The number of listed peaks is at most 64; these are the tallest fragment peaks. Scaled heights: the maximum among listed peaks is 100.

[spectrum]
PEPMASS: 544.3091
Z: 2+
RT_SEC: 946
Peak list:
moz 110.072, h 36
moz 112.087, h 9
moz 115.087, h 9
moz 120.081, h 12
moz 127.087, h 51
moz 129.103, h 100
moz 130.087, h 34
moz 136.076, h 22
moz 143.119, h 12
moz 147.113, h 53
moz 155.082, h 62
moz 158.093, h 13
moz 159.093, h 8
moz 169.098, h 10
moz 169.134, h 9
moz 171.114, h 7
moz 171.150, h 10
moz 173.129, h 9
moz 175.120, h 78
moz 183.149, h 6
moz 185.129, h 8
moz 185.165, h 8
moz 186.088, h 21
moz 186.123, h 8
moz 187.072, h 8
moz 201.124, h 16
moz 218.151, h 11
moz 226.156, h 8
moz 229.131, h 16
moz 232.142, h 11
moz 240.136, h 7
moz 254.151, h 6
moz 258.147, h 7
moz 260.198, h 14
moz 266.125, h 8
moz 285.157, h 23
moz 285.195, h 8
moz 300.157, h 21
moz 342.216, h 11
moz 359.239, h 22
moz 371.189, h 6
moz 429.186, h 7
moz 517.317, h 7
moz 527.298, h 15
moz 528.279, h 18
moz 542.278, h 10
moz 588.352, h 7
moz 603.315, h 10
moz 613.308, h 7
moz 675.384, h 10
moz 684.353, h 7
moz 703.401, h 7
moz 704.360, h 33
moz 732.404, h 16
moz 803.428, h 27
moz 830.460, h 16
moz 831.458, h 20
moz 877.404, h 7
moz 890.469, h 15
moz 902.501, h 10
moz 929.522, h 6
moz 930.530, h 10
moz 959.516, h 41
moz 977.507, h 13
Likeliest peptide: KGVVTLEEGR
P(correct): 99%
Lower-ranked matches: none close
Precursor mass error: +0.3 ppm; Share of listed intensity explained: 23%; Backbone bonds with an ion: 7 of 9; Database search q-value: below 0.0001; Measured neutral mass: 1086.604 Da; Order not fixed by the main ion series: L6-E8
Assignments:
* 175.120 = y1
* 959.516 = y9
* 704.360 = y6
* 803.428 = y7
* 158.093 = y1-NH3
* 232.142 = y2
* 169.098 = b2-NH3
* 902.501 = y8
* 603.315 = y5
* 112.087 = imm. R-NH3
* 186.123 = b2
* 285.195 = b3

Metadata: The peptides result from digestion with trypsin. Ions fragmented via HCD.